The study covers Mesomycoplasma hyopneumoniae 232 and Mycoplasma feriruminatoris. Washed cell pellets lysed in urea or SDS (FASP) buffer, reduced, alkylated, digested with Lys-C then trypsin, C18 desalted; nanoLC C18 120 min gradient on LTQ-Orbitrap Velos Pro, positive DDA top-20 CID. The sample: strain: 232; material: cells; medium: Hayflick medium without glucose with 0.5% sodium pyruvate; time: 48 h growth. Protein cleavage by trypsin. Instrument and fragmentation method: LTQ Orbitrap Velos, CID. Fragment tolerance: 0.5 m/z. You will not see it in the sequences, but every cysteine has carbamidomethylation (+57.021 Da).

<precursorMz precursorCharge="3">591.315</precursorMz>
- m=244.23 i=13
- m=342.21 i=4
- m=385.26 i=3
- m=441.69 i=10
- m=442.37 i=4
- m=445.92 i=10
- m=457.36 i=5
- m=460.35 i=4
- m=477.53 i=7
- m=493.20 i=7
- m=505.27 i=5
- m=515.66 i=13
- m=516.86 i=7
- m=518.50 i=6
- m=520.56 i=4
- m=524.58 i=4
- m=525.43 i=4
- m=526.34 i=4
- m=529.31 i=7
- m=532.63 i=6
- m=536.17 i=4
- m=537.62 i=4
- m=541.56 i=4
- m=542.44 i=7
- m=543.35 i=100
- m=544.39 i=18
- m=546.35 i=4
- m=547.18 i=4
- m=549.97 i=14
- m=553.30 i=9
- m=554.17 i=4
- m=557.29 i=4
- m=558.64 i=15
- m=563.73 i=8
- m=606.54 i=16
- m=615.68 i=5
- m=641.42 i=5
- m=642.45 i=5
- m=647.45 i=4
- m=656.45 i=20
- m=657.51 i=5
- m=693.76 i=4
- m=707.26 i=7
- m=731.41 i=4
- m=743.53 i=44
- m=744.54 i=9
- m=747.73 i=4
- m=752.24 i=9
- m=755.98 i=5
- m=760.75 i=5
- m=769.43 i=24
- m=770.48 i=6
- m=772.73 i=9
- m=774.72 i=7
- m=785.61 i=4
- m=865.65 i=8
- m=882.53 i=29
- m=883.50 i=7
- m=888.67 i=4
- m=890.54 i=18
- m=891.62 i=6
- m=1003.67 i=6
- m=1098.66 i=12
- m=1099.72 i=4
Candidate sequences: {"NNLDIAQLFSLPSDPK": 0.99}
Mods: none; Elemental formula: C79H126N20O26; Share of listed intensity explained: 68%; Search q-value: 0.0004; Neutral mass: 1770.923 Da; Order not fixed by the main ion series: L3-D4, I5-A6, P12-D14, P15-K16
Peak identities: 244.23 y2; 543.35 y5; 656.45 y6; 743.53 y7; 890.54 y8; 445.92 y8++; 1003.67 y9; 772.73 y14++; 457.36 b4; 641.42 b6; 769.43 b7; 882.53 b8; 441.69 b8++; 515.66 b9++; 526.34 y5-NH3; 553.30 b5-NH3; 1098.66 b10-H2O; 549.97 b10-H2O++; 606.54 b11-H2O++; 544.39 y5 isotope; 554.17 b5-NH3 isotope; 657.51 y6 isotope; 744.54 y7 isotope; 770.48 b7 isotope; 883.50 b8 isotope; 891.62 y8 isotope; 1099.72 b10-H2O isotope